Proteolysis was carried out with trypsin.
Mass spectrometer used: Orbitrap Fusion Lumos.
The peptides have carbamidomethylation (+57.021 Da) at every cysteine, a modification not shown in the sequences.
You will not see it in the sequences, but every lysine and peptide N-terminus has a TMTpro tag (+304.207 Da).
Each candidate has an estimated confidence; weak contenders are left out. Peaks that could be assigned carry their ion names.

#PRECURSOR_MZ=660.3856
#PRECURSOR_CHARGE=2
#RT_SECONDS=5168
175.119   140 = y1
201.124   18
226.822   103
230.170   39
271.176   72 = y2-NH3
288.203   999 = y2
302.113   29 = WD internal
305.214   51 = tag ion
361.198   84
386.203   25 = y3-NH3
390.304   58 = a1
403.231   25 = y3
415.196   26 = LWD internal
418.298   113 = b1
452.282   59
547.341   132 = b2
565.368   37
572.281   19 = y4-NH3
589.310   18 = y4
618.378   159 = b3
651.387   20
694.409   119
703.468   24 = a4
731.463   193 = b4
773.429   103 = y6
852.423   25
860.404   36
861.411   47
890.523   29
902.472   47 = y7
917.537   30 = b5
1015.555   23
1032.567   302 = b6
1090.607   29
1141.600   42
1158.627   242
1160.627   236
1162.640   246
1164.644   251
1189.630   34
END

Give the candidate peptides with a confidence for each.
IEALWDLR (confident)

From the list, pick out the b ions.
b1, b2, b3, b4, b5 and b6.

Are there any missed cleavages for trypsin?
No missed cleavages.

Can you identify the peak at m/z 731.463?
The peak at m/z 731.463 comes from b4, that is, the first 4 residues (IEAL), charge 1+.

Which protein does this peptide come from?
Transcriptional regulator (dctD, Q6MJ90), residues 121 to 128.